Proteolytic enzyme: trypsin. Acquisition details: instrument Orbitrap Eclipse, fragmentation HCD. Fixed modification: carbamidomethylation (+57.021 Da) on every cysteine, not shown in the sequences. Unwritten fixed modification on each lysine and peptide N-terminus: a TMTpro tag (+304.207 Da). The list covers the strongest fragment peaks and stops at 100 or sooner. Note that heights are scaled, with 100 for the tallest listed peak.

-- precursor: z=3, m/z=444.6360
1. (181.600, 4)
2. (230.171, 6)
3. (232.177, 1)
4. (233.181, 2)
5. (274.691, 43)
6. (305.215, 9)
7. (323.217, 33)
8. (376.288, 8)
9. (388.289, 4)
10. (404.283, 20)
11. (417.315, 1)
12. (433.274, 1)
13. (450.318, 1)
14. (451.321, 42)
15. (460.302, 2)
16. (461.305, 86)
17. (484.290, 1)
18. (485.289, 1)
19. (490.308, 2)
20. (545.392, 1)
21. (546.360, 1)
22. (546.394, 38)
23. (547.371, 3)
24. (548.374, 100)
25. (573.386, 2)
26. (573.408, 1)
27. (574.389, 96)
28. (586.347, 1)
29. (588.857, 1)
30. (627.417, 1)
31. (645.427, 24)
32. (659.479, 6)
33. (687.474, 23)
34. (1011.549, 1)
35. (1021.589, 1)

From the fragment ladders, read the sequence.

Since the precursor at m/z 444.6360 has charge 3+, its neutral mass is 1330.886 Da.

Starting from water plus a proton (19.018), the y series reads from the C-terminus:
y1 451.321: +432.303 = K(+304.21)
y2 548.374: +97.053 = P
y3 645.427: +97.053 = P
Delta (MH+ - last y): 686.47 = an open gap

b-ion series, N-terminus onward, starting at 1.007 (a proton):
b1 404.283: +403.276 = V with the terminal +304.21
b2 461.305: +57.022 = G
b3 574.389: +113.084 = L/I
b4 687.474: +113.085 = L/I
Step from the final b ion to the whole peptide (MH+ - H2O): 626.41 = an open gap

The spectrum is assigned to VGIIPPK, calculated mass 1330.883 Da. The masses do not tell L from I, so that choice is not read from the ladders.

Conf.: probable
Matched peaks: y2²⁺ 274.691, intact tag 305.215, y3²⁺ 323.217, a1 376.288, b1 404.283, y1 451.321, b2 461.305, a3 546.394, y2 548.374, b3 574.389, y3-H2O 627.417, y3 645.427, a4 659.479, b4 687.474